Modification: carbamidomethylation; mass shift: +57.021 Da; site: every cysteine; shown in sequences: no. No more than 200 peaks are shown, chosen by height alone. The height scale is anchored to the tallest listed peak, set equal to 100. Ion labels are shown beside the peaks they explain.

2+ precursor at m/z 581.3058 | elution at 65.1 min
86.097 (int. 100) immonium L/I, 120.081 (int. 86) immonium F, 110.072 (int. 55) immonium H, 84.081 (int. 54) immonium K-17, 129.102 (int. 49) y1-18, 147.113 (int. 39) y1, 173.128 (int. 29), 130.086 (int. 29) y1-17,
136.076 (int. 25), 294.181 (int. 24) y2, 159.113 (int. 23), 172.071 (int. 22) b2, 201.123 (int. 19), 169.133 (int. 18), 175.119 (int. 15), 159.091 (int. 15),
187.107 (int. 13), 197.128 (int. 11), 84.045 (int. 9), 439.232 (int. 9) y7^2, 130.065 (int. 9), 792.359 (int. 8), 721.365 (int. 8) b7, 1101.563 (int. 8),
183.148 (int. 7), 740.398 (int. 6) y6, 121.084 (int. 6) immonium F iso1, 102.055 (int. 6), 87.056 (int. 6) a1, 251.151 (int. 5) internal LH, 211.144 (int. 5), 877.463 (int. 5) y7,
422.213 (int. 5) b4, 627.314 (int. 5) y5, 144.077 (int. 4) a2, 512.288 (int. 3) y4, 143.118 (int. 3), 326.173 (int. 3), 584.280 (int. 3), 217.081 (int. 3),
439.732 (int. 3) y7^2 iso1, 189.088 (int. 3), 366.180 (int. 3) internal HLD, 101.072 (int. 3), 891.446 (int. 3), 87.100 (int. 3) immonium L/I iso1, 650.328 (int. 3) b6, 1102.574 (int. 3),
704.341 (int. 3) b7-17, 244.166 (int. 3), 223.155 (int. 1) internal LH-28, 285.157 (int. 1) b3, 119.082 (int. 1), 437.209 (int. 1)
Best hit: NGLHLDAFFK (0.99)
Mods: none | Formula: C55H80N14O14 | Theoretical neutral mass: 1160.5978 Da | Precursor error: -0.7 ppm | Matched intensity: 68% | Backbone bonds with an ion: 8 of 9 | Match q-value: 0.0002 | Observed mass: 1160.597 Da | Order taken from the database: N1-G2

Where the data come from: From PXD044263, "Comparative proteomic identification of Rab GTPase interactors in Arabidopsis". The analysed material came from Arabidopsis thaliana. Sample details: strain: Col-0; material: roots; treatment: naphthyl acetic acid; dose: 5 µM; time: 3 days after treatment (17 days growth); medium: 0.3x Murashige and Skoog, 1% sucrose, liquid; extract: anti-GFP co-immunoprecipitation of crosslinked microsomes. Protease for the digest: trypsin. The spectra were recorded on Q Exactive.